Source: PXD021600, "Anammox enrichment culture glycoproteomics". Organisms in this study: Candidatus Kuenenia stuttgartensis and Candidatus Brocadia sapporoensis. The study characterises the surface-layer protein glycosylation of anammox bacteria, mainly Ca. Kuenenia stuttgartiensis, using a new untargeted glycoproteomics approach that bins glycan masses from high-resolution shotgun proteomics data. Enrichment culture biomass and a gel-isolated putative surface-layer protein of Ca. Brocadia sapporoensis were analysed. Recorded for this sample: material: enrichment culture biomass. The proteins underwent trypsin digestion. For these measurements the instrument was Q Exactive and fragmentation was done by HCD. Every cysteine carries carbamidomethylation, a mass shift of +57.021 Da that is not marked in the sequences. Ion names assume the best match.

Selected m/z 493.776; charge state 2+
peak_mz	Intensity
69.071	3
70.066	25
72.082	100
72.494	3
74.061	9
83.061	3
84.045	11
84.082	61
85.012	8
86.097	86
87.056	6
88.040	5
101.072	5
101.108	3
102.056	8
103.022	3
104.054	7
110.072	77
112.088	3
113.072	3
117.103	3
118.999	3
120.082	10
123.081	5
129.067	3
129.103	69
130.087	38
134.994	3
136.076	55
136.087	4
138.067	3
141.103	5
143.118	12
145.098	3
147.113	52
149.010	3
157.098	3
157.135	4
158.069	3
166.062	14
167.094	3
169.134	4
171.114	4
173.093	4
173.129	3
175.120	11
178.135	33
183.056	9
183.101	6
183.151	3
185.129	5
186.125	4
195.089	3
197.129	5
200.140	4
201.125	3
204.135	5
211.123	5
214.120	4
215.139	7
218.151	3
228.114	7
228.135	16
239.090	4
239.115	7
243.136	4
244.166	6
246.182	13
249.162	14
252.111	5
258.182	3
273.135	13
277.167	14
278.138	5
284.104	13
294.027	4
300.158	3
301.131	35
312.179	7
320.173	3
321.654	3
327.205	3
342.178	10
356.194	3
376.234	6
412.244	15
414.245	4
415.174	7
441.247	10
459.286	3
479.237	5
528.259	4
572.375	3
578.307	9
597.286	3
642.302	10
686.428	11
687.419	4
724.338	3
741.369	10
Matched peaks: {"147.113": "y(1)", "246.182": "y(2)", "572.375": "y(5)", "686.428": "y(6)", "412.244": "y(7)(2+)", "301.131": "b(2)", "415.174": "b(3)", "528.259": "b(4)", "642.302": "b(5)", "321.654": "b(5)(2+)", "741.369": "b(6)", "129.103": "y(1)-H2O", "130.087": "y(1)-NH3", "724.338": "b(6)-NH3", "273.135": "a(2)", "186.125": "internal-NV-CO", "200.140": "internal-NL-CO", "214.120": "internal-NV", "228.135": "internal-NL", "252.111": "internal-HN", "327.205": "internal-LNV", "342.178": "internal-NLN", "441.247": "internal-NLNV", "479.237": "internal-HNLN", "72.082": "imm(V)", "84.082": "imm(K-NH3)", "86.097": "imm(L/I)", "87.056": "imm(N)", "101.108": "imm(K)", "110.072": "imm(H)", "136.076": "imm(Y)"}
Best hit: YHNLNVVK
Est. probability: 99%
Modifications: none; Chemical formula: C45H71N13O12; Theoretical neutral mass: 985.5345 Da; Explained intensity: 64%; Cleavages seen: 7 of 7; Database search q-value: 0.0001; Species: Kuenenia stuttgartiensis; Neutral mass: 985.537 Da; Residues the ladder does not order: none